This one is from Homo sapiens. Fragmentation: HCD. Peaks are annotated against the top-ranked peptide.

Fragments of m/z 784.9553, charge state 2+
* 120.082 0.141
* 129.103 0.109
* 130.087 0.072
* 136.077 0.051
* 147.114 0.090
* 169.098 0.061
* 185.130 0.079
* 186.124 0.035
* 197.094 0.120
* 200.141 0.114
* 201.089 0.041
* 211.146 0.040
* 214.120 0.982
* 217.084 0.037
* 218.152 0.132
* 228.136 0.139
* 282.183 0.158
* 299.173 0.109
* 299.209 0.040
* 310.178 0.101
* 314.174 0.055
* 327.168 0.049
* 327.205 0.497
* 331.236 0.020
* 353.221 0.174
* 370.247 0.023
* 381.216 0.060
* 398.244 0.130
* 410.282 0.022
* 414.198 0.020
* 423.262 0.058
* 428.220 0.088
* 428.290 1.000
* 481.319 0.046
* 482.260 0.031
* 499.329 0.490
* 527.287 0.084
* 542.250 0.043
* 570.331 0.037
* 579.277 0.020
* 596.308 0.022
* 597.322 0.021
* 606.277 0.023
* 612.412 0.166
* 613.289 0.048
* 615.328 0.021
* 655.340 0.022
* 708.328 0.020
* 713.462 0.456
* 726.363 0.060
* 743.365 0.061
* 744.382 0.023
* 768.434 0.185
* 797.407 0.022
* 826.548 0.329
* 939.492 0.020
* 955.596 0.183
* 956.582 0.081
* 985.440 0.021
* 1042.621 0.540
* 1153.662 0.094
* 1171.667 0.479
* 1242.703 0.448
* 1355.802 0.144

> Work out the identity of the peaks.
- 147.114: y(1) +K
- 218.152: y(2) +A
- 331.236: y(3) +L
- 428.290: y(4) +P
- 499.329: y(5) +A
- 612.412: y(6) +I
- 713.462: y(7) +T
- 826.548: y(8) +I
- 955.596: y(9) +E
- 1042.621: y(10) +S
- 1171.667: y(11) +E
- 1242.703: y(12) +A
- 214.120: b(2) +VN
- 327.205: b(3) +L
- 398.244: b(4) +A
- 527.287: b(5) +E
- 743.365: b(7) +SE
- 129.103: y(1)-H2O
- 130.087: y(1)-NH3
- 200.141: y(2)-H2O
- 410.282: y(4)-H2O
- 1153.662: y(11)-H2O
- 197.094: b(2)-NH3
- 310.178: b(3)-NH3
- 381.216: b(4)-NH3
- 596.308: b(6)-H2O
- 939.492: b(9)-H2O
- 186.124: a(2)
- 299.209: a(3)
- 370.247: a(4)
- 169.098: AP internal
- 185.130: LA internal
- 201.089: AE internal
- 211.146: PL internal
- 217.084: ES internal
- 228.136: NL internal
- 282.183: IAP internal
- 299.173: NLA internal
- 314.174: LAE internal
- 353.221: APLA internal
- 428.220: NLAE internal

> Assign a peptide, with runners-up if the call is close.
{"VNLAESEITIAPLAK": "very high, 99%"}

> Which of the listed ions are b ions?
b2, b3, b4, b5 and b7.

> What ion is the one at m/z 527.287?
The peak at m/z 527.287 belongs to b(5), i.e. the first 5 residues (VNLAE), charge 1+.

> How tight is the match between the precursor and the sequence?
Theory gives m/z 784.9483; the error is then +8.9 ppm.

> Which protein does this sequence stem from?
DENN domain-containing protein 10 (DENND10, Q8TCE6), residues 253 to 267 (other genes whose proteins hold it: 1).